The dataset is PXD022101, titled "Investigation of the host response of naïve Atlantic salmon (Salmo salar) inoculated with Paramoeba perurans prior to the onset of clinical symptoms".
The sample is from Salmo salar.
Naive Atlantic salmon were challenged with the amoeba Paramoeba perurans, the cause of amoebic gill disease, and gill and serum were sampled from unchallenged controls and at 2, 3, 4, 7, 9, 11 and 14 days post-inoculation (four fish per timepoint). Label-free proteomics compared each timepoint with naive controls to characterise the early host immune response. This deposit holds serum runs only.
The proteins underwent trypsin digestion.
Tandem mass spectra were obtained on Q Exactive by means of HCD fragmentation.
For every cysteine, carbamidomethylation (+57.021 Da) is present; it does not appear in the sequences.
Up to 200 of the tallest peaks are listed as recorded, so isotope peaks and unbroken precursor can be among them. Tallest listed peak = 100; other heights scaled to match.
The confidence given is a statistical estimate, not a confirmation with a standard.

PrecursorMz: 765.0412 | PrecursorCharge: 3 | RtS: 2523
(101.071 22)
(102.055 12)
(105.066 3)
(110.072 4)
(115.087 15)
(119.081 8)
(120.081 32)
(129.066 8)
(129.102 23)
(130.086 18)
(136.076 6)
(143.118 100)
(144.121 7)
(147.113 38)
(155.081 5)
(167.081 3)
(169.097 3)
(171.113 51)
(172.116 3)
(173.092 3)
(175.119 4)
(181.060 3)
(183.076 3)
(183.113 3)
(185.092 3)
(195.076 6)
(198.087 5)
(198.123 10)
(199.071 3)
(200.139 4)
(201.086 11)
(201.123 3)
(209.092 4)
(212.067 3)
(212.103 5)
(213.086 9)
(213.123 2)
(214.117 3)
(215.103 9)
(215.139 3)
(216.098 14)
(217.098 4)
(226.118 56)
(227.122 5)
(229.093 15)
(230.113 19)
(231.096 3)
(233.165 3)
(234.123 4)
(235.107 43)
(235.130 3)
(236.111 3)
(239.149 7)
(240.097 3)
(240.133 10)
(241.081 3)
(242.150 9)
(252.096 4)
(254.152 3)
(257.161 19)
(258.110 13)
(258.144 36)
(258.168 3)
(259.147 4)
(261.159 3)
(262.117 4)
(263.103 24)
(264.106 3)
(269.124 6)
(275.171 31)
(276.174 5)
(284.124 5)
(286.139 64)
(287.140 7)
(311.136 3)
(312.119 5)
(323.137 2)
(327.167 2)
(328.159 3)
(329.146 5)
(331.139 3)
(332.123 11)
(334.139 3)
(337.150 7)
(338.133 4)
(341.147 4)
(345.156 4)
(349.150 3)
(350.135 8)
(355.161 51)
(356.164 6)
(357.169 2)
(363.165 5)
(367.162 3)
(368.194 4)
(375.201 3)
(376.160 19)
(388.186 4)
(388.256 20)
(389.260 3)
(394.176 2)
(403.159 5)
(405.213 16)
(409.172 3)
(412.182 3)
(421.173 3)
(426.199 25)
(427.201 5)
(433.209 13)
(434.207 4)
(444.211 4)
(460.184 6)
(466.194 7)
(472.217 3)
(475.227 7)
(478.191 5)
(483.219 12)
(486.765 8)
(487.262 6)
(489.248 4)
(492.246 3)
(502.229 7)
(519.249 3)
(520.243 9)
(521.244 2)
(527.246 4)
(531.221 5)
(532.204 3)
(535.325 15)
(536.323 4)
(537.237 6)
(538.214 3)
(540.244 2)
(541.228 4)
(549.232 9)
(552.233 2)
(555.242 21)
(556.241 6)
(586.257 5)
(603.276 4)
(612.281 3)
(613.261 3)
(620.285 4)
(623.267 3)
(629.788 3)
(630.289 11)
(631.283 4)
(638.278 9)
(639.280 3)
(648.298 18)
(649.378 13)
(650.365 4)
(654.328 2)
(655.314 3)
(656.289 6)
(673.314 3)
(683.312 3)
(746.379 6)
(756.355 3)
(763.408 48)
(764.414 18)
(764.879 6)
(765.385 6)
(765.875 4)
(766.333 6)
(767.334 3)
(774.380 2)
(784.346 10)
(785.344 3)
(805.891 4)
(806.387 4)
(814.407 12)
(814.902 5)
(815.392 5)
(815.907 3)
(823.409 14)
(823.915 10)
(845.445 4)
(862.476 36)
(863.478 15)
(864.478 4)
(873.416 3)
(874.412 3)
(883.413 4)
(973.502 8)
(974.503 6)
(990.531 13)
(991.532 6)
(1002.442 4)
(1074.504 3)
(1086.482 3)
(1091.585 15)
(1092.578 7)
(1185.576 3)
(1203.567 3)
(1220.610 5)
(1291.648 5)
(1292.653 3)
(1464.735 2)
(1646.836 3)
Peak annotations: {"101.071": "imm(Q)", "102.055": "imm(E)", "120.081": "imm(F)", "129.102": "y1-H2O", "130.086": "y1-NH3", "143.118": "a2", "144.121": "a2 isotope", "147.113": "y1", "171.113": "b2", "172.116": "b2 isotope", "173.092": "internal EA-CO", "183.076": "internal EA-H2O", "198.087": "internal SQ-H2O", "198.123": "internal QP-CO", "201.086": "internal EA", "212.103": "internal TQ-H2O", "213.086": "internal ET-H2O", "214.117": "internal VN", "215.103": "internal VD", "216.098": "internal SQ", "217.098": "internal FS-H2O", "226.118": "internal QP", "227.122": "internal QP isotope", "229.093": "internal NN", "230.113": "internal TQ", "231.096": "internal ET", "233.165": "internal FI-CO", "234.123": "internal NF-CO", "235.107": "internal FS", "236.111": "internal FS isotope", "240.097": "internal QE-H2O", "242.150": "internal IQ", "257.161": "y2-H2O", "258.110": "internal QE", "258.144": "a3", "259.147": "a3 isotope", "261.159": "internal FI", "262.117": "internal NF", "263.103": "internal DF", "264.106": "internal DF isotope", "275.171": "y2", "276.174": "y2 isotope", "286.139": "b3", "287.140": "b3 isotope", "311.136": "internal QEA-H2O", "328.159": "internal VNN", "329.146": "internal QEA", "332.123": "internal DFS-H2O", "337.150": "internal PQE-H2O", "345.156": "internal FSQ-H2O", "350.135": "internal DFS", "355.161": "internal PQE", "356.164": "internal PQE isotope", "357.169": "internal PQE 2nd isotope", "363.165": "internal FSQ", "375.201": "internal NFI", "376.160": "internal NNF", "388.256": "y3", "389.260": "y3 isotope", "405.213": "a4", "426.199": "internal PQEA", "427.201": "internal PQEA isotope", "433.209": "b4", "475.227": "internal VNNF", "478.191": "internal DFSQ", "483.219": "internal QPQE", "489.248": "internal NNFI", "492.246": "a5", "502.229": "b5-H2O", "520.243": "b5", "521.244": "b5 isotope", "535.325": "y4", "555.242": "internal PQEAE", "556.241": "internal PQEAE isotope", "630.289": "b6-H2O", "648.298": "b6", "656.289": "internal PQEAET", "746.379": "y6-NH3", "763.408": "y6", "764.414": "y6 isotope", "814.407": "y14-H2O++", "814.902": "y14-H2O++ isotope", "823.409": "y14++", "823.915": "y14++ isotope", "845.445": "y7-NH3", "862.476": "y7", "863.478": "y7 isotope", "864.478": "y7 2nd isotope", "873.416": "b8", "874.412": "b8 isotope", "973.502": "y8-NH3", "974.503": "y8-NH3 isotope", "990.531": "y8", "991.532": "y8 isotope", "1002.442": "b9", "1091.585": "y9", "1220.610": "y10", "1291.648": "y11", "1292.653": "y11 isotope"}
Putative peptide: AVDFSQPQEAETQVNNFIQK (99%)
PTMs: none | Monoisotopic mass: 2292.1022 Da | Error: -0.2 ppm | Intensity explained: 76% | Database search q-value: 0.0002 | Neutral mass: 2292.102 Da | Order taken from the database: A1-V2, P7-Q8